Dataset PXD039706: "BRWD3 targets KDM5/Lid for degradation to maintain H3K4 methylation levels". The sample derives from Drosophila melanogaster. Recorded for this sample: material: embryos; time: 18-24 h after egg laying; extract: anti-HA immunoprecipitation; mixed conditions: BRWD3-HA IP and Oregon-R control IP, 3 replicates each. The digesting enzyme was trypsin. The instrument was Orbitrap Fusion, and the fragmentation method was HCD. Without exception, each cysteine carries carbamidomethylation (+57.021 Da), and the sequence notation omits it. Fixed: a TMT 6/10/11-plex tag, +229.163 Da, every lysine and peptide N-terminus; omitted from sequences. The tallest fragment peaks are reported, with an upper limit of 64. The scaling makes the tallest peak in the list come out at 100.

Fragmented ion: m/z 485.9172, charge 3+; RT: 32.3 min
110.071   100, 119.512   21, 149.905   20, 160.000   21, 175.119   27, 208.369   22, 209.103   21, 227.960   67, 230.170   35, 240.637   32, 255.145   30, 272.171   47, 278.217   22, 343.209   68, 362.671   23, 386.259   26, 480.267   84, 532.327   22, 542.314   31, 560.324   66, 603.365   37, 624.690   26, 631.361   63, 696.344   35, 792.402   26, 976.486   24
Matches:
1. GVSSAETDHAPR (secure)
Molecular formula: C57[13C]4H99N18[15N]O22 | Theoretical neutral mass: 1454.7317 Da | Intensity explained: 75% | Bonds covered: 8 of 11 | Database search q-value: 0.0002 | Source protein: LD31322p (Dmel\CG12301, Q9VUR2) | Taxon: Drosophila melanogaster | Measured neutral mass: 1454.730 Da
Peak identities:
110.071   100 imm(H), 119.512   21 unassigned, 149.905   20 unassigned, 160.000   21 unassigned, 175.119   27 y1, 208.369   22 unassigned, 209.103   21 internal-HA, 227.960   67 unassigned, 230.170   35 intact tag, 240.637   32 y4++, 255.145   30 y2-NH3, 272.171   47 y2, 278.217   22 unassigned, 343.209   68 y3, 362.671   23 unassigned, 386.259   26 b2, 480.267   84 y4, 532.327   22 a4, 542.314   31 b4-H2O, 560.324   66 b4, 603.365   37 a5, 624.690   26 unassigned, 631.361   63 b5, 696.344   35 y6, 792.402   26 unassigned, 976.486   24 b8